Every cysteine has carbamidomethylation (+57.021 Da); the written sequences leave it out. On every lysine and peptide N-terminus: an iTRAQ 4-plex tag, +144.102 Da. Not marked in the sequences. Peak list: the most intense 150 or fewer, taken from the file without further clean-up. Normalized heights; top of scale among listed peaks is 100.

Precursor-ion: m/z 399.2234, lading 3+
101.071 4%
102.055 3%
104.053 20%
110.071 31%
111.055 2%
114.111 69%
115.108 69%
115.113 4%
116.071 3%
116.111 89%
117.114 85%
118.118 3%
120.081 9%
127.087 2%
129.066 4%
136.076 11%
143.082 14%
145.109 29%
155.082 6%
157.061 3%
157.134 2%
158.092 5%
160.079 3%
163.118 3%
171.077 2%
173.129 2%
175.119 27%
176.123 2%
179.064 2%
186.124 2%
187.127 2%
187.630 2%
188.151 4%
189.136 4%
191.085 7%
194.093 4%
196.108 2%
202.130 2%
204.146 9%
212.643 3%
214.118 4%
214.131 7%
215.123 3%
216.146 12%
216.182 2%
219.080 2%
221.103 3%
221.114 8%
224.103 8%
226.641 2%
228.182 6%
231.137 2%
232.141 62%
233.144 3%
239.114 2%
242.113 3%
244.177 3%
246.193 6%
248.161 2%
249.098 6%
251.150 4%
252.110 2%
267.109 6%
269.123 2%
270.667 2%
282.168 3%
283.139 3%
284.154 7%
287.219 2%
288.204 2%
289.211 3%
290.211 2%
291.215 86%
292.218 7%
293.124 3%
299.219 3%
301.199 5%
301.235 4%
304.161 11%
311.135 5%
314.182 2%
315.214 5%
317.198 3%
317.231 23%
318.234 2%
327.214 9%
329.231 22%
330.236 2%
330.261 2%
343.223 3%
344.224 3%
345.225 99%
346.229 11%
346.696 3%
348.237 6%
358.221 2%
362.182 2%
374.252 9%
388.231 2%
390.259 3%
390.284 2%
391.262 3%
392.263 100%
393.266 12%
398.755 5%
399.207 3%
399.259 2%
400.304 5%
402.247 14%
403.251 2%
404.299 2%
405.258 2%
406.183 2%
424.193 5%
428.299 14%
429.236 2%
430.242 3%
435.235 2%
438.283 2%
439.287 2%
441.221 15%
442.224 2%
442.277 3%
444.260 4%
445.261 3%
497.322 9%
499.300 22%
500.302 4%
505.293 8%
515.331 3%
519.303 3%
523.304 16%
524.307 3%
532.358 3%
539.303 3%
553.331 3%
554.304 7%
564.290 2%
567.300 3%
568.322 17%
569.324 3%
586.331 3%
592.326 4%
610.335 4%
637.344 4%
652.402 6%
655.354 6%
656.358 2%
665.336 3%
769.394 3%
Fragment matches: 291.215 y1 +K; 392.263 y2 +T; 523.304 y3 +M; 610.335 y4 +S; 232.141 b1 +S; 345.225 b2 +I; 442.277 b3 +P; 499.300 b4 +G; 586.331 b5 +S; 374.252 y2-H2O; 505.293 y3-H2O; 592.326 y4-H2O; 327.214 b2-H2O; 568.322 b5-H2O; 655.354 b6-H2O; 204.146 a1; 317.231 a2; 127.087 internal PG-CO; 155.082 internal PG; 191.085 internal SM-CO; 219.080 internal SM; 224.103 internal PGS-H2O; 242.113 internal PGS; 104.053 M immonium; 145.109 intact tag; 114.111 reporter; 115.108 reporter; 115.113 reporter; 116.111 reporter; 117.114 reporter; 118.118 reporter 13C; 233.144 b1 13C; 292.218 y1 13C; 318.234 a2 13C; 346.229 b2 13C; 393.266 y2 13C; 500.302 b4 13C; 524.307 y3 13C; 569.324 b5-H2O 13C; 656.358 b6-H2O 13C
Matches: {"SIPGSSMTK": "very high"}
Theoretical neutral mass: 1194.6522 Da
Error: -3.2 ppm
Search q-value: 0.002
Organism: Mus musculus
Measured neutral mass: 1194.648 Da
Residues whose order the peaks leave open: none

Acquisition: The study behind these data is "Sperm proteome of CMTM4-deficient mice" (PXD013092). The sample derives from Mus musculus. Experimental condition: material: sperm; itraq mix: Cmtm4 knockout and wild type. Cleaved with trypsin. Instrument = Q Exactive.